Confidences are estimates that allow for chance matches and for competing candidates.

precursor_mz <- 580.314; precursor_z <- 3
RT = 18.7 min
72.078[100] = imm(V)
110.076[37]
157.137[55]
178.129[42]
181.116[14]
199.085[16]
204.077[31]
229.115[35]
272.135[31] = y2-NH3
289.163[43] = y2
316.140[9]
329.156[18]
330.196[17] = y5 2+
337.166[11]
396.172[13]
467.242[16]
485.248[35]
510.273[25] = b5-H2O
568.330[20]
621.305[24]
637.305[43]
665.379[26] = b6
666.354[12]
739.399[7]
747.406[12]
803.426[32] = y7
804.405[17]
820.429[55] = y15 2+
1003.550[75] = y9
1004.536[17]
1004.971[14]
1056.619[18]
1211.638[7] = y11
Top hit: VVESLHATVGSAIWNR
ID confidence: 0.90
Matched intensity: 44%
Backbone bonds with an ion: 7 of 15
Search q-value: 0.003
Protein match: MICOS complex subunit MIC60 (408548, A0A7M7LQI1)
Species: Apis mellifera
Neutral mass: 1737.920 Da
Stretches of unproven order: V2-L5, T8-V9, G10-S11, A12-W14, N15-R16

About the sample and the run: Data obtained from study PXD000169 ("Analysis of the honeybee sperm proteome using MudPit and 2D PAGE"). The analysed material came from Apis mellifera. The sample: material: sperm; time: adult male, 2-3 weeks after emergence; method: MudPIT, strong cation exchange then C18, Agilent QTOF. Enzyme: trypsin.